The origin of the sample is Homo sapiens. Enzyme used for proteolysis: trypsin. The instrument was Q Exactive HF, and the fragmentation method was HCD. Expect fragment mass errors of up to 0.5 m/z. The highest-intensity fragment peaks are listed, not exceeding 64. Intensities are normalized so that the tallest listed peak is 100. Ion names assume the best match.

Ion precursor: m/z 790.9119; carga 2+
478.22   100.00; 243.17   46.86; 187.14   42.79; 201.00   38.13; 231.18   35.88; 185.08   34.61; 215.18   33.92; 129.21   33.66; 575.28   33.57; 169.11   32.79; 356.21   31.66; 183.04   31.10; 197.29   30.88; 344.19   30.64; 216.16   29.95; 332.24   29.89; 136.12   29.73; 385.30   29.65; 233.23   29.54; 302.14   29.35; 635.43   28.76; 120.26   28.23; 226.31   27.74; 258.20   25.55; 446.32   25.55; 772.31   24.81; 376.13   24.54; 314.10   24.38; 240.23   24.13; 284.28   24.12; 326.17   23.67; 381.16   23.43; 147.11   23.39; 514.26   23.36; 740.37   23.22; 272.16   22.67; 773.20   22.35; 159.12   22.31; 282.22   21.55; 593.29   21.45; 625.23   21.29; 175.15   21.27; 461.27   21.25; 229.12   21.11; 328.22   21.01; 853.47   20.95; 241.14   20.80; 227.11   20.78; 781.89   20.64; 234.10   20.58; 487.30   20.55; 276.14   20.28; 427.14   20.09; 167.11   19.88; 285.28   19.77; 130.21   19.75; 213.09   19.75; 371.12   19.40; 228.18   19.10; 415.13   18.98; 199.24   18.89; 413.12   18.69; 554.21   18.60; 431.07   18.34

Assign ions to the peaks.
{"y1+ +K": 147.11, "y3+ +FS": 381.16, "y4+ +P": 478.22, "y5+ +D": 593.29, "y6+ +F": 740.37, "y7+ +L": 853.47, "b2+ +LT": 215.18, "b3+ +E": 344.19, "b4+ +A": 415.13, "y1-H2O+": 129.21, "y4-NH3+": 461.27, "b3-H2O+": 326.17, "a2+": 187.14, "precursor-H2O++": 781.89, "F immonium": 120.26}

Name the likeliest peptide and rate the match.
- LTEAELALFDPFSK, probability 99%

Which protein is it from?
Sorting nexin-15 (SNX15, Q9NRS6), residues 207 to 220.

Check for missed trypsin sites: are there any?
None were missed.